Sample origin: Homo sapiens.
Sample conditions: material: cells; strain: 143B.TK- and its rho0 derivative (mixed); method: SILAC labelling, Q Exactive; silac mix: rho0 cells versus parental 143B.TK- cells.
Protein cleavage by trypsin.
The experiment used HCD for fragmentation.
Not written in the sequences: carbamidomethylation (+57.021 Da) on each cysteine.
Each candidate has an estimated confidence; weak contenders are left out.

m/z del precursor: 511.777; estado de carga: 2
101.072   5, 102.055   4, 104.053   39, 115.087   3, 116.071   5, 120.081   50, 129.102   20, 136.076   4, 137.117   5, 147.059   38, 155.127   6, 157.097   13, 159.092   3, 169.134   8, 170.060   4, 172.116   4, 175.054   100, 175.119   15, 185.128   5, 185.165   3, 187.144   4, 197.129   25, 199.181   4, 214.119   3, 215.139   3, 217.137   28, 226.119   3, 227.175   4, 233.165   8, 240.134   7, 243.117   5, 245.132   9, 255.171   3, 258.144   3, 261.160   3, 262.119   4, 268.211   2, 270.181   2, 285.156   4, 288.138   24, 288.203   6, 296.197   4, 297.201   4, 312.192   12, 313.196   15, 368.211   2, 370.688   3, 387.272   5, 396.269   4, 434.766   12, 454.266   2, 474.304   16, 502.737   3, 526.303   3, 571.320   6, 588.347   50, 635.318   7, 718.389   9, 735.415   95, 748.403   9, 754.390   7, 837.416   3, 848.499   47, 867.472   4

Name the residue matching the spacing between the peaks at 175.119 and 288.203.
The gap equals 113.084 and corresponds to leucine or isoleucine (L/I), which has a residue mass of 113.084.

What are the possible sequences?
(carb)-MLFNSVLR
Est. probability: 99%
Other contenders: none in contention

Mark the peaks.
- 104.053: Imm-M
- 120.081: Imm-F
- 147.059: a1
- 175.054: b1
- 175.119: y1
- 233.165: LF-28 internal
- 261.160: LF internal
- 262.119: FN internal
- 288.138: b2
- 288.203: y2
- 368.211: y6(2+)
- 387.272: y3
- 474.304: y4
- 571.320: y5-17
- 588.347: y5
- 718.389: y6-17
- 735.415: y6
- 848.499: y7

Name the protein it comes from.
Denticleless protein homolog (DTL, Q9NZJ0), residues 1 to 8.

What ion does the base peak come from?
The annotation at m/z 175.054 is b1, which stands for the first residue (M), charge 1+.